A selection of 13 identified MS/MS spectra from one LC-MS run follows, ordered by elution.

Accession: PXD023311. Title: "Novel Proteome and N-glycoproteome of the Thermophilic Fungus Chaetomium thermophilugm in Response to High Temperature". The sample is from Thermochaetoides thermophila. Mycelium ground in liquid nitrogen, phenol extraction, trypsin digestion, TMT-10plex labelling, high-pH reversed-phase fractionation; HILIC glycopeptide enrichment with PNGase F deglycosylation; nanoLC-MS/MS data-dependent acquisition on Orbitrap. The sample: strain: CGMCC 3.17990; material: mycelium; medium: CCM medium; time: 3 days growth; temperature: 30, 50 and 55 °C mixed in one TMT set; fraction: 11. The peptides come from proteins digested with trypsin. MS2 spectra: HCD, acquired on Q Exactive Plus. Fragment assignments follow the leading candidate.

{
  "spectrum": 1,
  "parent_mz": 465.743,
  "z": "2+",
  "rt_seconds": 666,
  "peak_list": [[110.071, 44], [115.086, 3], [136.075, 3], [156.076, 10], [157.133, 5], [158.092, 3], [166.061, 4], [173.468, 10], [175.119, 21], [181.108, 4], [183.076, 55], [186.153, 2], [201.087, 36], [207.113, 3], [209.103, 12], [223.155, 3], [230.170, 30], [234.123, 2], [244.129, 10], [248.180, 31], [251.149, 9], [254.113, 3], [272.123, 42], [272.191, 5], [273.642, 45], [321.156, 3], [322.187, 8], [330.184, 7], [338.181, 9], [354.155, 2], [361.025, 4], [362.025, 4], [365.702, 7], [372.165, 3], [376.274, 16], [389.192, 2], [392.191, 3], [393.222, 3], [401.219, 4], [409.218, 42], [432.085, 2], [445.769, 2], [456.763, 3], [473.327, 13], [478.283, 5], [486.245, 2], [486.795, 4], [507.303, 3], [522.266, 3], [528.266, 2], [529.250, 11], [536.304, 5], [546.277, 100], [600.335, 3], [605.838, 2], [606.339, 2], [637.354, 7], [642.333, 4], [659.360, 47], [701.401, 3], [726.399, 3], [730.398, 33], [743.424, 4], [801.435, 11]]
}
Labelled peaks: 175.119 y1 +R | 338.181 y2 +Y | 409.218 y3 +A | 546.277 y4 +H | 273.642 y4++ | 659.360 y5 +I | 330.184 y5++ | 730.398 y6 +A | 365.702 y6++ | 801.435 y7 +A | 401.219 y7++ | 201.087 b2 +[+42.0106]-SA | 272.123 b3 +A | 522.266 b5 +IH | 158.092 y1-NH3 | 321.156 y2-NH3 | 392.191 y3-NH3 | 528.266 y4-H2O | 529.250 y4-NH3 | 642.333 y5-NH3 | 183.076 b2-H2O | 254.113 b3-H2O | 244.129 a3 | 181.108 internal HA-CO | 209.103 internal HA | 223.155 internal IH-CO | 251.149 internal IH | 322.187 internal AIH | 372.165 internal HAY | 393.222 internal AAIH | 110.071 immonium H | 136.075 immonium Y
Proposed peptide: [+42.0106]-SAAIHAYR, 0.99
Share of listed intensity explained: 75%; Bonds covered: 7 of 7; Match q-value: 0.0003; Residues the ladder does not order: none

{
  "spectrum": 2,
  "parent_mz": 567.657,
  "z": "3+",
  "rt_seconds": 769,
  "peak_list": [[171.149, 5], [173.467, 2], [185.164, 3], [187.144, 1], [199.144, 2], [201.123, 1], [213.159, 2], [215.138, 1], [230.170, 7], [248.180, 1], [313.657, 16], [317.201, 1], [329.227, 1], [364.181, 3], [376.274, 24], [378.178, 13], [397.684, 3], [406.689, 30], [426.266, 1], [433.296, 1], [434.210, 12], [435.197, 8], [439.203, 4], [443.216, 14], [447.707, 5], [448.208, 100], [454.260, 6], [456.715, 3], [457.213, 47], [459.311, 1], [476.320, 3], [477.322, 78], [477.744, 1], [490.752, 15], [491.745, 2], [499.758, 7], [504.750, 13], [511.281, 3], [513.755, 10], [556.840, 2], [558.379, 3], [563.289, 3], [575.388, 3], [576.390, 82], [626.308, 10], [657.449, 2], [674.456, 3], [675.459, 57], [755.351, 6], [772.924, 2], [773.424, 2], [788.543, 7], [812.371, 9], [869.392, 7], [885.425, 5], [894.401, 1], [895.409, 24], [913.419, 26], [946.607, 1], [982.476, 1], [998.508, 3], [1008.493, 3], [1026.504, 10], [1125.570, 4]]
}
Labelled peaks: 376.274 y1 +K[+229.1629] | 477.322 y2 +T | 576.390 y3 +V | 675.459 y4 +V | 788.543 y5 +I | 946.607 y7 +GT | 317.201 b1 +[+229.1629]-S | 454.260 b2 +H | 511.281 b3 +G | 626.308 b4 +D | 313.657 b4++ | 755.351 b5 +E | 378.178 b5++ | 812.371 b6 +G | 406.689 b6++ | 913.419 b7 +T | 457.213 b7++ | 1026.504 b8 +I | 513.755 b8++ | 1125.570 b9 +V | 563.289 b9++ | 459.311 y2-H2O | 558.379 y3-H2O | 657.449 y4-H2O | 329.227 y4-H2O++ | 397.684 b6-H2O++ | 895.409 b7-H2O | 448.208 b7-H2O++ | 1008.493 b8-H2O | 504.750 b8-H2O++ | 426.266 a2 | 885.425 a7 | 998.508 a8 | 171.149 internal VV-CO | 185.164 internal IV-CO | 187.144 internal TI-CO | 199.144 internal VV | 201.123 internal VT | 213.159 internal IV | 215.138 internal TI | 230.170 intact tag
Proposed peptide: [+229.1629]-SHGDEGTIVVTK[+229.1629], 0.99
Share of listed intensity explained: 86%; Bonds covered: 11 of 11; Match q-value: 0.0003; Residues the ladder does not order: none

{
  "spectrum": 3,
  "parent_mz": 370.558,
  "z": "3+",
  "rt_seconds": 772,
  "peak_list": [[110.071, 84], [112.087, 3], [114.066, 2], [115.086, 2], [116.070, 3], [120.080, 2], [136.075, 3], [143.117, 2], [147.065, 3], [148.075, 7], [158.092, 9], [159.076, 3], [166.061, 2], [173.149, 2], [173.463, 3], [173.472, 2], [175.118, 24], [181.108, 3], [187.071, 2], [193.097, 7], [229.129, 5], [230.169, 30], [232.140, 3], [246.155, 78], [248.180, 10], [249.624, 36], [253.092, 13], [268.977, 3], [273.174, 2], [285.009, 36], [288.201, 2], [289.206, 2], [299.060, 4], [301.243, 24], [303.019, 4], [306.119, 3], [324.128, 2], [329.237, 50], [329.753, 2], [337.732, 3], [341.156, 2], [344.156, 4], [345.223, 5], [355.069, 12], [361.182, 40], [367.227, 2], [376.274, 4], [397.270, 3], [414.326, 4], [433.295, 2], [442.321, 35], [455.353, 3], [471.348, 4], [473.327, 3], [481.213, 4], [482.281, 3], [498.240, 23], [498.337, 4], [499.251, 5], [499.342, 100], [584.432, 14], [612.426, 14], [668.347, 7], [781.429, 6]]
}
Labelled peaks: 175.118 y1 +R | 246.155 y2 +A | 361.182 y3 +D | 498.240 y4 +H | 249.624 y4++ | 668.347 y6 +GI | 781.429 y7 +L | 329.237 b1 +[+229.1629]-V | 442.321 b2 +L | 499.342 b3 +G | 612.426 b4 +I | 158.092 y1-NH3 | 229.129 y2-NH3 | 344.156 y3-NH3 | 481.213 y4-NH3 | 301.243 a1 | 414.326 a2 | 471.348 a3 | 584.432 a4 | 159.076 internal DA-CO | 187.071 internal DA | 253.092 internal HD | 324.128 internal HDA | 110.071 immonium H | 112.087 immonium R-NH3 | 230.169 intact tag
Proposed peptide: [+229.1629]-VLGIHDAR, 0.99
Share of listed intensity explained: 79%; Bonds covered: 7 of 7; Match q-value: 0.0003; Residues the ladder does not order: none

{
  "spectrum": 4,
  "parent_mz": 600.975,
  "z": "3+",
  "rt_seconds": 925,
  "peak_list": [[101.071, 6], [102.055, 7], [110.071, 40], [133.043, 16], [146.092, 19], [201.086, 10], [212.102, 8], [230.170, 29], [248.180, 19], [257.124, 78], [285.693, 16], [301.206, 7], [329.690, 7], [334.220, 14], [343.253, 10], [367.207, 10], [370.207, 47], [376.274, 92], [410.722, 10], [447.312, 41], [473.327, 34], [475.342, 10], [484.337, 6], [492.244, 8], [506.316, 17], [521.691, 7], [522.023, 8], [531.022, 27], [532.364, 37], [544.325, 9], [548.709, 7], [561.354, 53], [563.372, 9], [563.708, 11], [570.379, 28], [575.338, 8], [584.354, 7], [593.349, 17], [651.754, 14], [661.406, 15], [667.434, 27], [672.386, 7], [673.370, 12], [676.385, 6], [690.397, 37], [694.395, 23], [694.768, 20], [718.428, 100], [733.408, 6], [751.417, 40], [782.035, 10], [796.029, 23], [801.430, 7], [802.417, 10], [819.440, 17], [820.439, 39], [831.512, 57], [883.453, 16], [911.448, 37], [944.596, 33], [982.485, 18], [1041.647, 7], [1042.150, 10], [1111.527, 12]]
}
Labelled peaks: 376.274 y1 +K[+229.1629] | 447.312 y2 +A | 561.354 y3 +N | 690.397 y4 +E | 819.440 y5 +E | 343.253 b1 +[+229.1629]-I | 506.316 b2 +Y | 593.349 b3 +S | 694.395 b4 +T | 751.417 b5 +G | 911.448 b6 +C[+57.0215] | 982.485 b7 +A | 1111.527 b8 +E | 544.325 y3-NH3 | 672.386 y4-H2O | 673.370 y4-NH3 | 801.430 y5-H2O | 802.417 y5-NH3 | 575.338 b3-H2O | 676.385 b4-H2O | 733.408 b5-H2O | 883.453 a6 | 102.055 immonium E | 133.043 immonium C(cam) | 230.170 intact tag
Proposed peptide: [+229.1629]-IYSTGC[+57.0215]AEENAK[+229.1629], 0.99
Share of listed intensity explained: 39%; Bonds covered: 11 of 11; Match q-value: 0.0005; Residues the ladder does not order: none

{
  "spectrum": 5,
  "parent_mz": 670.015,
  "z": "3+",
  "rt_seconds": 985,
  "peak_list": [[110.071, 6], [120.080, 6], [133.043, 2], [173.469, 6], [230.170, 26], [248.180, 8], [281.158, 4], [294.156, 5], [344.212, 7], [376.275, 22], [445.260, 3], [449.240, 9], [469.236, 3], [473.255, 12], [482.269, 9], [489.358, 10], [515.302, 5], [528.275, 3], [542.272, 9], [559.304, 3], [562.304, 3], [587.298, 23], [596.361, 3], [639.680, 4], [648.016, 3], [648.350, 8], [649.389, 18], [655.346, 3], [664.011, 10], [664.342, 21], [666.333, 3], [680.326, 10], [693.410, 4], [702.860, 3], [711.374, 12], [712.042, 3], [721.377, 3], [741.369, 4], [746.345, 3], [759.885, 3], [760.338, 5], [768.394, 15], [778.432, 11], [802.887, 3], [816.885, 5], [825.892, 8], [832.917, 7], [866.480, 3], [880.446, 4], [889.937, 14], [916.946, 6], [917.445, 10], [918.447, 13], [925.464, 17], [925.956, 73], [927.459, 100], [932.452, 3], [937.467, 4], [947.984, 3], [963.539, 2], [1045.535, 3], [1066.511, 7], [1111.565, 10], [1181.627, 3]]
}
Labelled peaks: 376.275 y1 +K[+229.1629] | 489.358 y2 +L | 649.389 y3 +C[+57.0215] | 778.432 y4 +E | 1111.565 y7 +GEF | 711.374 y10++ +PGR | 768.394 y11++ +N | 832.917 y12++ +E | 344.212 b1 +[+229.1629]-N | 473.255 b2 +E | 587.298 b3 +N | 741.369 b5 +PG | 449.240 b6++ +R | 542.272 b8++ +GE | 680.326 b10++ +FE | 760.338 b11++ +C[+57.0215] | 816.885 b12++ +L | 702.860 y10-NH3++ | 759.885 y11-NH3++ | 880.446 b6-NH3 | 937.467 b7-NH3 | 469.236 b7-NH3++ | 1066.511 b8-NH3 | 445.260 a2 | 559.304 a3 | 664.011 parent-H2O+++ | 664.342 parent-NH3+++ | 120.080 immonium F | 133.043 immonium C(cam) | 230.170 intact tag
Proposed peptide: [+229.1629]-NENPGRGEFEC[+57.0215]LK[+229.1629], 0.99
Share of listed intensity explained: 45%; Bonds covered: 10 of 12; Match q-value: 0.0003; Residues the ladder does not order: P4-G5, G7-E8

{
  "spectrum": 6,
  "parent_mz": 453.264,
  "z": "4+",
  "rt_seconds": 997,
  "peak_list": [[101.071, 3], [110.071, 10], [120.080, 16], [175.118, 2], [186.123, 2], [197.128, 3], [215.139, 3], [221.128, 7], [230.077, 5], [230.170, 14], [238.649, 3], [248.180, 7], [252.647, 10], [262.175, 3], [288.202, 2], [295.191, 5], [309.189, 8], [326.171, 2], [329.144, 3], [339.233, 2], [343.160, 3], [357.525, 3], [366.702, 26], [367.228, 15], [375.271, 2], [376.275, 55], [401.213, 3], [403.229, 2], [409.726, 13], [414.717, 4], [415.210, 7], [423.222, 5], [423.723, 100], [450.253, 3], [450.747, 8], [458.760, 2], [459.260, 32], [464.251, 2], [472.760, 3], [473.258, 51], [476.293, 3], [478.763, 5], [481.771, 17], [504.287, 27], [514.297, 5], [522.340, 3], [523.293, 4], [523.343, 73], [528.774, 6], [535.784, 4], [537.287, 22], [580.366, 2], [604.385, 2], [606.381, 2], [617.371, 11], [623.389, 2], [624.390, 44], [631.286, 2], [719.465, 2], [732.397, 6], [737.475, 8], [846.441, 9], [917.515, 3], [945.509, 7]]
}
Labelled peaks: 376.275 y1 +K[+229.1629] | 523.343 y2 +F | 262.175 y2++ | 624.390 y3 +T | 737.475 y4 +I | 367.228 b1 +[+229.1629]-H | 504.287 b2 +H | 252.647 b2++ | 617.371 b3 +I | 309.189 b3++ | 732.397 b4 +D | 366.702 b4++ | 846.441 b5 +N | 423.723 b5++ | 945.509 b6 +V | 473.258 b6++ | 537.287 b7++ +Q | 606.381 y3-H2O | 719.465 y4-H2O | 414.717 b5-H2O++ | 415.210 b5-NH3++ | 464.251 b6-H2O++ | 528.774 b7-NH3++ | 339.233 a1 | 476.293 a2 | 917.515 a6 | 197.128 internal IT-H2O | 215.139 internal IT | 230.077 internal DN | 329.144 internal DNV | 343.160 internal IDN | 101.071 immonium Q | 110.071 immonium H | 120.080 immonium F | 230.170 intact tag
Proposed peptide: [+229.1629]-HHIDNVQITFK[+229.1629], 0.99
Share of listed intensity explained: 79%; Bonds covered: 10 of 10; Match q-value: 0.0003; Residues the ladder does not order: none

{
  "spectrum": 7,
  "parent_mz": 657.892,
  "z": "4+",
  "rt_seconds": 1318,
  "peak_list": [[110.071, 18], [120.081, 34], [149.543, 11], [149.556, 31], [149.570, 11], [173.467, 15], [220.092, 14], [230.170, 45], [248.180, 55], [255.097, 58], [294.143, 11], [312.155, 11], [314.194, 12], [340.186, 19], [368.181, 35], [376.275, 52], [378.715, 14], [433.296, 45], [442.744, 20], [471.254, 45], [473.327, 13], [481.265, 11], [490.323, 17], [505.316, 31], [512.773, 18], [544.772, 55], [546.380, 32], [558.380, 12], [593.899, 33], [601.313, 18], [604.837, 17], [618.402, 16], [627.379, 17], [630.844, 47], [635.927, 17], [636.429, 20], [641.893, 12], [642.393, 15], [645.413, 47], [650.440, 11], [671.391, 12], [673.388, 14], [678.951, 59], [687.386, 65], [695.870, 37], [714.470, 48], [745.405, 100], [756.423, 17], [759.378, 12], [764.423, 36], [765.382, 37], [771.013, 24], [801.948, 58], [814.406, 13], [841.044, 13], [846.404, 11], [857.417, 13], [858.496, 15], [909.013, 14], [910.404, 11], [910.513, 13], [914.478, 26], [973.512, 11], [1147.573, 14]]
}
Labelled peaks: 376.275 y1 +K[+229.1629] | 645.413 y4 +PAT | 558.380 y6++ +IK[+229.1629] | 593.899 y7++ +A | 650.440 y8++ +I | 678.951 y9++ +G | 714.470 y10++ +A | 771.013 y11++ +L | 490.323 b2 +[+229.1629]-FI | 627.379 b3 +H | 314.194 b3++ | 756.423 b4 +E | 378.715 b4++ | 442.744 b5++ +Q | 471.254 b6++ +G | 544.772 b7++ +M[+15.9949] | 601.313 b8++ +L | 641.893 parent-CH4SO++++ | 110.071 immonium H | 120.081 immonium F | 230.170 intact tag
Proposed peptide: [+229.1629]-FIHEQGM[+15.9949]LAGIAIK[+229.1629]PATK[+229.1629], 0.99
Share of listed intensity explained: 36%; Bonds covered: 13 of 17; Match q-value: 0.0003; Residues the ladder does not order: F1-I2, I13-K14, P15-T17

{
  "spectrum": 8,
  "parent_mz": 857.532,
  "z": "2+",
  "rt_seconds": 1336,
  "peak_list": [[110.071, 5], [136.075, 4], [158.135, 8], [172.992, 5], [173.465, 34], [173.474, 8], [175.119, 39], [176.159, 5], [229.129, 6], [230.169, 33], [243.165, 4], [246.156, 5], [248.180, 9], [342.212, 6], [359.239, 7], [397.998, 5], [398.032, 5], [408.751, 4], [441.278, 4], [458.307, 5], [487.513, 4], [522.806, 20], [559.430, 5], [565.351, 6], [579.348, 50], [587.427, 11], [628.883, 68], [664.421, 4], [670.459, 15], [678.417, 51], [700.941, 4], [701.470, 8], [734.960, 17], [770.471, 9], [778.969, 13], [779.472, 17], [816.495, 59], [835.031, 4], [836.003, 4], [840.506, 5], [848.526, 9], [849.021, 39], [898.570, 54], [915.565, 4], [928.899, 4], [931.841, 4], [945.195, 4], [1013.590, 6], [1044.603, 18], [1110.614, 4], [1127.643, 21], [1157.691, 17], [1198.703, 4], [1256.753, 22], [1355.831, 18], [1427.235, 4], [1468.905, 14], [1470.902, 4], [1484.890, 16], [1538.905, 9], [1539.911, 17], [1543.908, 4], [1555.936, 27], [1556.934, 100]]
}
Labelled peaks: 175.119 y1 +R | 246.156 y2 +A | 359.239 y3 +L | 458.307 y4 +V | 670.459 y6 +LV | 898.570 y8 +VE | 1013.590 y9 +D | 1127.643 y10 +N | 587.427 b1 +[+229.1629]-K[+229.1629] | 701.470 b2 +N | 816.495 b3 +D | 915.565 b4 +V | 1044.603 b5 +E | 522.806 b5++ | 1157.691 b6 +L | 579.348 b6++ | 1256.753 b7 +V | 628.883 b7++ | 1355.831 b8 +V | 678.417 b8++ | 1468.905 b9 +L | 734.960 b9++ | 770.471 b10++ +A | 229.129 y2-NH3 | 342.212 y3-NH3 | 441.278 y4-NH3 | 1110.614 y10-NH3 | 559.430 a1 | 848.526 parent-H2O++ | 849.021 parent-NH3++ | 230.169 intact tag
Proposed peptide: [+229.1629]-K[+229.1629]NDVELVVLAR, 0.99
Share of listed intensity explained: 65%; Bonds covered: 10 of 10; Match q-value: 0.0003; Residues the ladder does not order: none

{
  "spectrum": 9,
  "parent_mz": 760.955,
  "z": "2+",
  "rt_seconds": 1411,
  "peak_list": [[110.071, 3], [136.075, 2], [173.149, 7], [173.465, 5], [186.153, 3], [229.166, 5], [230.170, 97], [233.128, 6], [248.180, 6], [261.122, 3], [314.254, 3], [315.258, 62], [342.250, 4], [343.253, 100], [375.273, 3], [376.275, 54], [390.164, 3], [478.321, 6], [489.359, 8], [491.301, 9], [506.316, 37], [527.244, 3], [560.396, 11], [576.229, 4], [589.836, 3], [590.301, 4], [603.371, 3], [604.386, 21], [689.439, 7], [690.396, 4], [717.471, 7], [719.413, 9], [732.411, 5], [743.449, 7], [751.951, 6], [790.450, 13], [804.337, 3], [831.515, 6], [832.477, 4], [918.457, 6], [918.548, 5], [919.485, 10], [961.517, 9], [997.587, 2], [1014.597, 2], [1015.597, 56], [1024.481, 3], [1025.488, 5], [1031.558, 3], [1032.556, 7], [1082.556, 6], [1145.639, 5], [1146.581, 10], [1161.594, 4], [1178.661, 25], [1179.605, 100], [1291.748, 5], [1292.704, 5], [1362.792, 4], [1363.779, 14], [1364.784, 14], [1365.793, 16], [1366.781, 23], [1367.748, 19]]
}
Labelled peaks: 376.275 y1 +K[+229.1629] | 489.359 y2 +L | 560.396 y3 +A | 689.439 y4 +E | 831.515 y6 +AA | 918.548 y7 +S | 1015.597 y8 +P | 1178.661 y9 +Y | 589.836 y9++ | 343.253 b1 +[+229.1629]-I | 506.316 b2 +Y | 603.371 b3 +P | 690.396 b4 +S | 832.477 b6 +AA | 961.517 b7 +E | 1032.556 b8 +A | 1145.639 b9 +L | 743.449 y5-NH3 | 997.587 y8-H2O | 315.258 a1 | 478.321 a2 | 751.951 parent-H2O++ | 233.128 internal YP-CO | 261.122 internal YP | 527.244 internal PSAAEA | 136.075 immonium Y | 230.170 intact tag
Proposed peptide: [+229.1629]-IYPSAAEALK[+229.1629], 0.99
Share of listed intensity explained: 60%; Bonds covered: 8 of 9; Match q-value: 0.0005; Residues the ladder does not order: none
Likely co-fragmented peptide: [+229.1629]-IPYEADLDK[+229.1629] (2+, m/z 761.43): 491.301 y2 | 604.386 y3 | 719.413 y4 | 732.411 b4 | 790.450 y5 | 1031.558 b7 | 1082.556 y7 | 1146.581 b8 | 1179.605 y8

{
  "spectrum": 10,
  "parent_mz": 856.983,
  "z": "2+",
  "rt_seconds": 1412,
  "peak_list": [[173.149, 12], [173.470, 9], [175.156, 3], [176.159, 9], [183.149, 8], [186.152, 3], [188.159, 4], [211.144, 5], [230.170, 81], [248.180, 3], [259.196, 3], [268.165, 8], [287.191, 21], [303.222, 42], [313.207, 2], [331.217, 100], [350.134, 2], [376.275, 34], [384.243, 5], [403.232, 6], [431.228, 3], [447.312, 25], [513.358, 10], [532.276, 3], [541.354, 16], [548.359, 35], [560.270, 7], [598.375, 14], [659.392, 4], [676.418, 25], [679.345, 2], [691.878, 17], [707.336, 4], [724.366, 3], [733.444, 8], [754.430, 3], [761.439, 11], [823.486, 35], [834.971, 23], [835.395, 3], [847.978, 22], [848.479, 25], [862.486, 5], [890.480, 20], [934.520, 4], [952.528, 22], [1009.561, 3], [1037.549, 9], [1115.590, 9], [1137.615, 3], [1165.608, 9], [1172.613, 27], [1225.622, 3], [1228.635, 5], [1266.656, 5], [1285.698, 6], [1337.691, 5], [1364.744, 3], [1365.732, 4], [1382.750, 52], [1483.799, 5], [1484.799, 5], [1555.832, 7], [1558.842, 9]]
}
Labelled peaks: 376.275 y1 +K[+229.1629] | 447.312 y2 +A | 548.359 y3 +T | 676.418 y4 +Q | 823.486 y5 +F | 952.528 y6 +E | 1115.590 y7 +Y | 1172.613 y8 +G | 1285.698 y9 +L | 1382.750 y10 +P | 691.878 y10++ | 331.217 b1 +[+229.1629]-T | 541.354 b3 +PL | 598.375 b4 +G | 761.439 b5 +Y | 890.480 b6 +E | 1037.549 b7 +F | 1165.608 b8 +Q | 1266.656 b9 +T | 1337.691 b10 +A | 659.392 y4-NH3 | 934.520 y6-H2O | 1364.744 y10-H2O | 1365.732 y10-NH3 | 303.222 a1 | 513.358 a3 | 733.444 a5 | 862.486 a6 | 1137.615 a8 | 847.978 parent-H2O++ | 183.149 internal PL-CO | 211.144 internal PL | 268.165 internal PLG | 350.134 internal GYE | 431.228 internal PLGY | 560.270 internal PLGYE | 707.336 internal PLGYEF | 230.170 intact tag | 848.479 parent-H2O++ iso1
Proposed peptide: [+229.1629]-TPLGYEFQTAK[+229.1629], 0.99
Share of listed intensity explained: 82%; Bonds covered: 10 of 10; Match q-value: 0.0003; Residues the ladder does not order: none

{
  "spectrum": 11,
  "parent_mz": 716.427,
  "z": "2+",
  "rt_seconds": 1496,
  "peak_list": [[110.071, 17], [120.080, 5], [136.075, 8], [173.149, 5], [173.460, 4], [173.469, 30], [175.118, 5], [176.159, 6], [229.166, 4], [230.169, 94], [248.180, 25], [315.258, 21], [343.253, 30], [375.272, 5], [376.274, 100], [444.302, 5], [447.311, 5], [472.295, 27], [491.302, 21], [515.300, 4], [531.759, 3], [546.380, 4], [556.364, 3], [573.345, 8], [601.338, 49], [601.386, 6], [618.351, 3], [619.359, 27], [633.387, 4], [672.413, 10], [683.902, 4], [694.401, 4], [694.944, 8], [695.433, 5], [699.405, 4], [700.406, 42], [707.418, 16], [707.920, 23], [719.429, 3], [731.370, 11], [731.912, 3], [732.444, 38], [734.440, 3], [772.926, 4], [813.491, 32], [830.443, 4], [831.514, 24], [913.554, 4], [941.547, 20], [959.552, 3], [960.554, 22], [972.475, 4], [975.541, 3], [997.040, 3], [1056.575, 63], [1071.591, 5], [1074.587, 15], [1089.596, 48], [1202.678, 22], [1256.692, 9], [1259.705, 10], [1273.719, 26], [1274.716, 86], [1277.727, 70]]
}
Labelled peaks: 376.274 y1 +K[+229.1629] | 491.302 y2 +D | 619.359 y3 +Q | 732.444 y4 +L | 831.514 y5 +V | 960.554 y6 +E | 1089.596 y7 +E | 343.253 b1 +[+229.1629]-I | 472.295 b2 +E | 601.338 b3 +E | 700.406 b4 +V | 813.491 b5 +L | 941.547 b6 +Q | 1056.575 b7 +D | 1071.591 y7-H2O | 315.258 a1 | 444.302 a2 | 573.345 a3 | 672.413 a4 | 913.554 a6 | 707.418 parent-H2O++ | 230.169 intact tag | 707.920 parent-H2O++ iso1
Proposed peptide: [+229.1629]-IEEVLQDK[+229.1629], 0.99
Share of listed intensity explained: 62%; Bonds covered: 7 of 7; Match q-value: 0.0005; Residues the ladder does not order: none

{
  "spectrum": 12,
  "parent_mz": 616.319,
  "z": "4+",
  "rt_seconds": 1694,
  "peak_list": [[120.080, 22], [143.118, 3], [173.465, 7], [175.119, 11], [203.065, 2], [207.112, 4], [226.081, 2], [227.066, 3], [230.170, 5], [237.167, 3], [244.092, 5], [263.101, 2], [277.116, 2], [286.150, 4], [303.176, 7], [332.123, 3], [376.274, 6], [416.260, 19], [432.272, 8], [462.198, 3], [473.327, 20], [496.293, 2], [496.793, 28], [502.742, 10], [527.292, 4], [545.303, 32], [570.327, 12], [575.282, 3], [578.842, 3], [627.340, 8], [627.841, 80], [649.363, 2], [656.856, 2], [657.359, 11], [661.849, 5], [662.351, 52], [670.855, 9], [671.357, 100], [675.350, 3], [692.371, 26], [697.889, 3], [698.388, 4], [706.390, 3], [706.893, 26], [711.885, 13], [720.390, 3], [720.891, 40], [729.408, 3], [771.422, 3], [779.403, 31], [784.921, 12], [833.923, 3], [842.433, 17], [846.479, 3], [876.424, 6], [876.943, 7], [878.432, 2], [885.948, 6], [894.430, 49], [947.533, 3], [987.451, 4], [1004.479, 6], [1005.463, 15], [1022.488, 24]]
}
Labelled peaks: 175.119 y1 +R | 303.176 y2 +Q | 416.260 y3 +L | 545.303 y4 +E | 692.371 y5 +F | 779.403 y6 +S | 894.430 y7 +D | 1022.488 y8 +Q | 432.272 b3++ +[+229.1629]-FEK[+229.1629] | 496.793 b4++ +E | 570.327 b5++ +F | 627.841 b6++ +D | 671.357 b7++ +S | 720.891 b8++ +V | 784.921 b9++ +Q | 842.433 b10++ +D | 885.948 b11++ +S | 286.150 y2-NH3 | 527.292 y4-H2O | 675.350 y5-NH3 | 876.424 y7-H2O | 1004.479 y8-H2O | 1005.463 y8-NH3 | 502.742 y8-H2O++ | 662.351 b7-H2O++ | 711.885 b8-H2O++ | 833.923 b10-NH3++ | 876.943 b11-H2O++ | 203.065 internal DS | 244.092 internal QD | 263.101 internal FD | 277.116 internal EF | 120.080 immonium F | 230.170 intact tag
Proposed peptide: [+229.1629]-FEK[+229.1629]EFDSVQDSFELQR, 0.99
Share of listed intensity explained: 81%; Bonds covered: 13 of 15; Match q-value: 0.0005; Residues the ladder does not order: F1-K3

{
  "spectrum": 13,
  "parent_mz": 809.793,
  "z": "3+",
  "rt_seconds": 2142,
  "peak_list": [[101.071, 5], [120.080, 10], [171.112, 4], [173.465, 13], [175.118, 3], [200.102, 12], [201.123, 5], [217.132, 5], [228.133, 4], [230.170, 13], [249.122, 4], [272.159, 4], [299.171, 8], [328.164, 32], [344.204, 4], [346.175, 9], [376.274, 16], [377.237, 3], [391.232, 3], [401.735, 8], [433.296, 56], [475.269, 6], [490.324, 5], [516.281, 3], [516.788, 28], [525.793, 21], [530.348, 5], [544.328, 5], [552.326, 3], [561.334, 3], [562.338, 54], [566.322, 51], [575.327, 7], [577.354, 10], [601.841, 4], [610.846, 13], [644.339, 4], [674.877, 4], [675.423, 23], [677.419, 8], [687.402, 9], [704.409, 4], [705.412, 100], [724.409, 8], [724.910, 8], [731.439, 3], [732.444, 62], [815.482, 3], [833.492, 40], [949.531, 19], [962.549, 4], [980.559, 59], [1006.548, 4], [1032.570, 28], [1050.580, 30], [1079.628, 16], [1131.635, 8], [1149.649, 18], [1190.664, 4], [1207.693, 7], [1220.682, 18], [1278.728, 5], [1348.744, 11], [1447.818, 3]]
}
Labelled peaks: 376.274 y1 +K[+229.1629] | 433.296 y2 +G | 562.338 y3 +E | 675.423 y4 +I | 732.444 y5 +G | 833.492 y6 +T | 980.559 y7 +F | 1079.628 y8 +V | 1207.693 y9 +Q | 1278.728 y10 +A | 377.237 b1 +[+229.1629]-F | 490.324 b2 +L | 577.354 b3 +S | 705.412 b4 +Q | 949.531 b6 +PF | 1050.580 b7 +T | 1149.649 b8 +V | 1220.682 b9 +A | 1348.744 b10 +Q | 1447.818 b11 +V | 544.328 y3-H2O | 815.482 y6-H2O | 962.549 y7-H2O | 1190.664 y9-NH3 | 687.402 b4-H2O | 1032.570 b7-H2O | 1131.635 b8-H2O | 677.419 a4 | 171.112 internal VA | 200.102 internal AQ | 201.123 internal LS | 228.133 internal QV | 249.122 internal FT | 272.159 internal TVA | 299.171 internal VAQ | 328.164 internal PFT-H2O | 346.175 internal PFT | 516.281 internal PFTVA | 644.339 internal PFTVAQ | 101.071 immonium Q | 120.080 immonium F | 230.170 intact tag
Proposed peptide: [+229.1629]-FLSQPFTVAQVFTGIEGK[+229.1629], 0.99
Share of listed intensity explained: 78%; Bonds covered: 16 of 17; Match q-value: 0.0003; Residues the ladder does not order: P5-F6